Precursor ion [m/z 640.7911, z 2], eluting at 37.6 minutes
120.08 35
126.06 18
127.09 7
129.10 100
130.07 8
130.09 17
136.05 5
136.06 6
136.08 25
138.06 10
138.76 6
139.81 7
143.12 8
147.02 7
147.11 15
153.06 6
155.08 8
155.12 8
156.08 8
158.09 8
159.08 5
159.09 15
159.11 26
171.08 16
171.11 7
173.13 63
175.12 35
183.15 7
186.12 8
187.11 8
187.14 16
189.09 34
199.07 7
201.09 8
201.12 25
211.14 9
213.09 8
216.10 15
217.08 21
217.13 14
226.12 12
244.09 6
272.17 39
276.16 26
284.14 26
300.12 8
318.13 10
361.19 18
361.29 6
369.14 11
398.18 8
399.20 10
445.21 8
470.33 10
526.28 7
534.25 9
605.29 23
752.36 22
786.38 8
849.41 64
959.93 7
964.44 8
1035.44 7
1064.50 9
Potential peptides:
1. SETNPFAEETR: confident
Precursor mass error: -0.3 ppm
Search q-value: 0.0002
Matched peaks: immonium F (120.08) | y1-NH3 (158.09) | y1 (175.12) | a2 (189.09) | b2-H2O (199.07) | b2 (217.08) | y2 (276.16) | b3-H2O (300.12) | b3 (318.13) | internal PFAE (445.21) | y4 (534.25) | y5 (605.29) | y6 (752.36) | y7 (849.41) | y9 (1064.50)

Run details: The sample: material: conidial surface peptides (trypsin shaving); medium: potato dextrose agar. Protease: trypsin. MS used: Q Exactive HF.